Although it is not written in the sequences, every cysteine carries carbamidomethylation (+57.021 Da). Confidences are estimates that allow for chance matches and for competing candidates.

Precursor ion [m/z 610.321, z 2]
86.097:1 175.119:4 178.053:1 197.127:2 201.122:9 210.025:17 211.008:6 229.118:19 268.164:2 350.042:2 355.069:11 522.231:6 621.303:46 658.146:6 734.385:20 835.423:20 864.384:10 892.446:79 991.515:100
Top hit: VEVGTIVTMDR, 99%
Modifications: none
Calculated mass: 1218.6278 Da
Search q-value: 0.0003
From protein: Large ribosomal subunit protein bL21 (rplU, A0AAI8ZI95)
Protein positions: 15-25
Measured neutral mass: 1218.627 Da
Stretches of unproven order: V1-E2, T8-D10
What each peak is:
y9+ 991.515
y8+ 892.446
y5+ 621.303
y6+ 734.385
y7+ 835.423
b2+ 229.118
a2+ 201.122
y4+ 522.231
y1+ 175.119
imm L/I 86.097

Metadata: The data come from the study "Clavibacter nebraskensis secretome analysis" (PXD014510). Taxon: Clavibacter nebraskensis NCPPB 2581. Secretomes of a highly aggressive and a weakly aggressive Clavibacter nebraskensis strain were compared after growth in host (corn) and non-host (tomato) xylem sap. The design crosses two strains with two xylem sap media, with biological replicates, analysed by bottom-up proteomics. Experimental condition: material: bacterial secretome; strain: DOAB232 (weakly aggressive); medium: tomato xylem sap (non-host). The peptides come from proteins digested with trypsin. For these measurements the instrument was Q Exactive.